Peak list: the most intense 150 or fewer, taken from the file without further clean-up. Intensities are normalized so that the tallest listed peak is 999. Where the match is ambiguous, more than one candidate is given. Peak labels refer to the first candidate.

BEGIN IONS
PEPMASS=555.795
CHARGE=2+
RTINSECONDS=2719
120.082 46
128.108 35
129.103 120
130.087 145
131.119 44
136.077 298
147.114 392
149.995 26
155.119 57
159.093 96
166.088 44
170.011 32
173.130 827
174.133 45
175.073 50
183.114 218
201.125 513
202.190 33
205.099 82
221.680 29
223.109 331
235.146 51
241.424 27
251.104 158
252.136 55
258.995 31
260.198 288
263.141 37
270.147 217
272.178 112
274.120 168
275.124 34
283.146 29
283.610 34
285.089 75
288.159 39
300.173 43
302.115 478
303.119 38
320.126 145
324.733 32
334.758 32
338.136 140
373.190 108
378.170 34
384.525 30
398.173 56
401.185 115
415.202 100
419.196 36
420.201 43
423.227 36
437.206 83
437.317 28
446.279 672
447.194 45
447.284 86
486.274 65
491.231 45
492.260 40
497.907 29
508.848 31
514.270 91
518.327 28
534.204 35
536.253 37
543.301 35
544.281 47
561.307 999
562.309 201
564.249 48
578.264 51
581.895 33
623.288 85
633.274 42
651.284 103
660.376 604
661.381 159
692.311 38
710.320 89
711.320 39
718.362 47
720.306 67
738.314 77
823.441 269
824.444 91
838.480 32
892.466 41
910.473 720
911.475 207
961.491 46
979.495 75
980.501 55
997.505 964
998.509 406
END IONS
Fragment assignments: y1+ +K = 147.114 | y2+ +I = 260.198 | y3+ +W = 446.279 | y4+ +N(deam) = 561.307 | y5+ +V = 660.376 | y6+ +Y = 823.441 | y7+ +S = 910.473 | y8+ +S = 997.505 | b2+ +IS = 201.125 | b3+ +S = 288.159 | y1-H2O+ = 129.103 | y1-NH3+ = 130.087 | y4-NH3+ = 544.281 | y7-H2O+ = 892.466 | y8-H2O+ = 979.495 | b2-H2O+ = 183.114 | b3-H2O+ = 270.147 | a2+ = 173.130 | SS internal = 175.073 | SY-CO internal = 223.109 | YV-CO internal = 235.146 | SY internal = 251.104 | YV internal = 263.141 | WI-CO internal = 272.178 | N(deam)W-CO internal = 274.120 | WI internal = 300.173 | N(deam)W internal = 302.115 | SSY-H2O internal = 320.126 | SSY internal = 338.136 | YVN(deam) internal = 378.170 | VN(deam)W internal = 401.185 | N(deam)WI internal = 415.202 | SSYV internal = 437.206 | VN(deam)WI internal = 514.270 | YVN(deam)W internal = 564.249 | Y immonium = 136.077 | W immonium = 159.093 | a2+ isotope = 174.133 | N(deam)W-CO internal isotope = 275.124 | N(deam)W internal isotope = 303.119 | y3+ isotope = 447.284 | y4+ isotope = 562.309 | y5+ isotope = 661.381 | y6+ isotope = 824.444 | y7+ isotope = 911.475 | y8-H2O+ isotope = 980.501 | y8+ isotope = 998.509
Best match: ISSYVN(deam)WIK 0.99
Modified residues: deamidation on N6
Monoisotopic mass: 1109.5757 Da
Intensity explained: 83%
Backbone bonds with an ion: 8 of 8
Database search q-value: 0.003
Precursor neutral mass: 1109.575 Da

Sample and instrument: The protease here was trypsin. Run on Orbitrap Exploris 480, fragmented with HCD.